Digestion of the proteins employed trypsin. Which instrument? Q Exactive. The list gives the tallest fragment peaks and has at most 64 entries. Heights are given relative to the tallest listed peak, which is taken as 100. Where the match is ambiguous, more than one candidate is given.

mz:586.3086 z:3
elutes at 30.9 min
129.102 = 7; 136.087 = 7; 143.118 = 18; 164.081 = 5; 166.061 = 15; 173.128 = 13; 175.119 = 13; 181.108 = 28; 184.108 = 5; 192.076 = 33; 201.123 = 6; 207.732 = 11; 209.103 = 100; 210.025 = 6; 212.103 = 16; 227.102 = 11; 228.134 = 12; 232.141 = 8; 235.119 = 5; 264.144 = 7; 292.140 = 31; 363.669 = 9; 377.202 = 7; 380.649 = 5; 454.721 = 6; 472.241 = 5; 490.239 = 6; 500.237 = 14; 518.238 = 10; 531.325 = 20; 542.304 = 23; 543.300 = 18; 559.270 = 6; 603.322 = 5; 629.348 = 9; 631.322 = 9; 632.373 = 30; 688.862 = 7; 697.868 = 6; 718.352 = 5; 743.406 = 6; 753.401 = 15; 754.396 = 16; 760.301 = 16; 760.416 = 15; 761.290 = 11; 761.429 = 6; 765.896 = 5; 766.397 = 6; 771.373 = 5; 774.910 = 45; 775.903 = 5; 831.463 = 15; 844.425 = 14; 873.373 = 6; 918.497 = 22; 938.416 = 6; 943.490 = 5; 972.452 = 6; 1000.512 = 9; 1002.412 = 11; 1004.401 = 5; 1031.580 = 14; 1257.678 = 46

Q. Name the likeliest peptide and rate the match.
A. AHPGHPELSAQTGSIVR
Estimated probability: 99%
Close rivals: nothing close

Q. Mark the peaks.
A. [(175.119, "y1"), (531.325, "y5"), (632.373, "y6"), (831.463, "y8"), (918.497, "y9"), (1031.580, "y10"), (1257.678, "y12"), (629.348, "y12^2"), (697.868, "y13^2"), (774.910, "y15^2"), (209.103, "b2"), (500.237, "b5"), (363.669, "b7^2"), (743.406, "y7-NH3"), (688.862, "y13-H2O^2"), (765.896, "y15-H2O^2"), (766.397, "y15-NH3^2"), (454.721, "b9-H2O^2"), (490.239, "b10-H2O^2"), (181.108, "a2"), (472.241, "a5"), (173.128, "int. LS-CO"), (201.123, "int. LS"), (227.102, "int. PE"), (235.119, "int. HP"), (292.140, "int. HPG"), (518.238, "int. PGHPE"), (631.322, "int. PGHPEL")]
Apparently also in the isolation window: M[Oxidation]DRPEDIEPNPVNGR (3+, m/z 585.61): y2 232.141, y5 542.304, y7 753.401, b7 873.373, b8 1002.412